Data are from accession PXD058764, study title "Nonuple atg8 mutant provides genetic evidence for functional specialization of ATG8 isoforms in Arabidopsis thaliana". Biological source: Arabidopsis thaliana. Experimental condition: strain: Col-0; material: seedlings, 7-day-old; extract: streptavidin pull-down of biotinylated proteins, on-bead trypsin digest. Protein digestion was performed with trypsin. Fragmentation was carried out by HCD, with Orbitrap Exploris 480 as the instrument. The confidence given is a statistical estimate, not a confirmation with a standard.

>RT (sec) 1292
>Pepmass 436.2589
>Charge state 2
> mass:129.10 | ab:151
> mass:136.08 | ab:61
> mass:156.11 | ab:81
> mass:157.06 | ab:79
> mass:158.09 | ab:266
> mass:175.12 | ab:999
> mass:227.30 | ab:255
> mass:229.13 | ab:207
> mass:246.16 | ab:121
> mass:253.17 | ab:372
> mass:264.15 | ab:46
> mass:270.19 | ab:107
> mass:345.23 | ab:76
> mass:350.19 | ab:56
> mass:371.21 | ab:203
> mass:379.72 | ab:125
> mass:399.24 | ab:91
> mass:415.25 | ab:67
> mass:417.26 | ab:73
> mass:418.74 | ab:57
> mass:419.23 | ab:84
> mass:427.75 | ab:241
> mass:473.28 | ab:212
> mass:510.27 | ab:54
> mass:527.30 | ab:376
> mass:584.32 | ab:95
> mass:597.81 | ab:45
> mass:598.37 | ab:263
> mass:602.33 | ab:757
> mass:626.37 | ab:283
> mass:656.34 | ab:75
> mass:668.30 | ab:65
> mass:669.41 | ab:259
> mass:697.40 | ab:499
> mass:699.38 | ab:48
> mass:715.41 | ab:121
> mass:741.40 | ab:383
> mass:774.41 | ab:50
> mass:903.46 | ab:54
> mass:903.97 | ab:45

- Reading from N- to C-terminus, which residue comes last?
  Arginine (R)

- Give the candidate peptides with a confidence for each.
  LREQVAR
Confidence in the match: confident

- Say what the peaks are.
  m/z 158.09: y(1)-17
m/z 175.12: y(1)
m/z 229.13: y(2)-17
m/z 246.16: y(2)
m/z 253.17: b(2)-17
m/z 264.15: b(4)^2
m/z 270.19: b(2)
m/z 345.23: y(3)
m/z 371.21: y(6)-17^2
m/z 379.72: y(6)^2
m/z 399.24: b(3)
m/z 427.75: p-17^2
m/z 473.28: y(4)
m/z 510.27: b(4)-17
m/z 527.30: b(4)
m/z 584.32: y(5)-18
m/z 598.37: a(5)
m/z 602.33: y(5)
m/z 626.37: b(5)
m/z 669.41: a(6)
m/z 697.40: b(6)
m/z 741.40: y(6)-17

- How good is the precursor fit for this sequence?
  Calc. m/z 436.2591, error -0.3 ppm.

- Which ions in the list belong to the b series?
  b2, b3, b4, b5 and b6.

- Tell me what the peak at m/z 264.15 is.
  Ion b(4)^2 is the peak at m/z 264.15: the first 4 residues (LREQ), charge 2+.